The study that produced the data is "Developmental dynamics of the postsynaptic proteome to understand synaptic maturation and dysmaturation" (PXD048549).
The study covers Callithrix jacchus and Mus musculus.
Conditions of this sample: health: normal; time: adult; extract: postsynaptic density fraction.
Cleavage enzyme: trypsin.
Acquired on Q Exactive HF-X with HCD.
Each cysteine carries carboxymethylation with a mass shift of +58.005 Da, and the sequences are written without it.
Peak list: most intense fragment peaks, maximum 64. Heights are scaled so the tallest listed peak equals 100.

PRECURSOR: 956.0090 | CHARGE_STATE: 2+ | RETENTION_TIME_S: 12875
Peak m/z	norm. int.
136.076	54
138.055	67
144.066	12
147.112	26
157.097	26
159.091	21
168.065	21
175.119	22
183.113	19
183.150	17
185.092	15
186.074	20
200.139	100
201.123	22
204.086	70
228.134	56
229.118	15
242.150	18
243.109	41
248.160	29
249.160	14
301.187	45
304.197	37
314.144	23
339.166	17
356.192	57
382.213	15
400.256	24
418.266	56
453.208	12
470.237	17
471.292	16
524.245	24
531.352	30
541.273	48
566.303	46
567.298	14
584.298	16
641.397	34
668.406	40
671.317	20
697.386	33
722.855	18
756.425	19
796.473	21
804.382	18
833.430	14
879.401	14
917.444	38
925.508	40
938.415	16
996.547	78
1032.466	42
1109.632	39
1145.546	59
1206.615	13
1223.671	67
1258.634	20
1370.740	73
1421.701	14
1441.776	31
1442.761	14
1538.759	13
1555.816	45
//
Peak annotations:
147.11 → y1 +K
248.16 → y2 +T
418.27 → y4 +GL
531.35 → y5 +L
668.41 → y6 +H
796.47 → y7 +Q
925.51 → y8 +E
996.55 → y9 +A
1109.63 → y10 +L
1223.67 → y11 +N
1370.74 → y12 +F
1441.78 → y13 +A
1555.82 → y14 +N
228.13 → b2 +NL
356.19 → b3 +Q
470.24 → b4 +N
541.27 → b5 +A
400.26 → y4-H2O
833.43 → y15-H2O^2
339.17 → b3-NH3
453.21 → b4-NH3
524.25 → b5-NH3
671.32 → b6-NH3
200.14 → a2
242.15 → internal LQ
243.11 → internal QN
314.14 → internal QNA
Top candidate: NLQNAFNLAEQHLGLTK (confidence 0.99)
Mods: none; Chemical formula: C84H135N25O26; Calculated mass: 1910.0010 Da; Precursor error: +1.3 ppm; Bond coverage: 14 of 16; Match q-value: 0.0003; Neutral mass: 1910.003 Da